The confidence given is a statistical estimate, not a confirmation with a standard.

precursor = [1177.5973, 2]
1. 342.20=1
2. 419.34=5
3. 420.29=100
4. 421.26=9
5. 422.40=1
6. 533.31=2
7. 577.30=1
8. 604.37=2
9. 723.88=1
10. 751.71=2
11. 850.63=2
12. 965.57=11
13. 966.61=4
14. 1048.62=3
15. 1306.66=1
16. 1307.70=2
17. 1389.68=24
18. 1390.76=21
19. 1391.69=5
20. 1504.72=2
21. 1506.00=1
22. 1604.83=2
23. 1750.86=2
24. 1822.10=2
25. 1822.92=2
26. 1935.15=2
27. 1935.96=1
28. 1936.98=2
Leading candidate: (itraq8)-DLAFVDPEDC(cam)TPLSTITR
Assignment confidence: 90%
Modifications: an iTRAQ 8-plex tag on the N-terminus and carbamidomethylation on C10; Chemical formula: C95[13C]7H164N25[15N]O35S; Mass error: +0.9 ppm; Backbone bonds with an ion: 6 of 17; Source protein: Metal transporter (Cnnm3, D4ACK7); Residues: 371-388; Precursor neutral mass: 2353.180 Da; Order not shown by the fragments: L2-A3, F4-V5, P7-D9, C10-L13, S14-R18
Assigned peaks: 420.29 is b1 | 421.26 is b1 isotope | 577.30 is y5 | 604.37 is b3 | 850.63 is b5 | 965.57 is b6 | 966.61 is b6 isotope | 1048.62 is y9 | 1306.66 is b9 | 1389.68 is y12 | 1390.76 is y12 isotope | 1504.72 is y13 | 1750.86 is y15

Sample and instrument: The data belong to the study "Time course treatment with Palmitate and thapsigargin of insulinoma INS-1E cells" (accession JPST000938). Taxon: Rattus rattus. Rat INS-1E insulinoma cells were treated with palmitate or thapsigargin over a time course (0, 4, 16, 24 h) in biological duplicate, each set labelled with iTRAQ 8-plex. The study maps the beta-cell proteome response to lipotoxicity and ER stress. Experimental condition: material: INS-1E insulinoma cells; strain: INS-1E. The proteins were cleaved with trypsin. Fragment spectra were generated by CID and measured on LTQ Orbitrap Velos. MS2 resolution: low (0.5 m/z tolerance).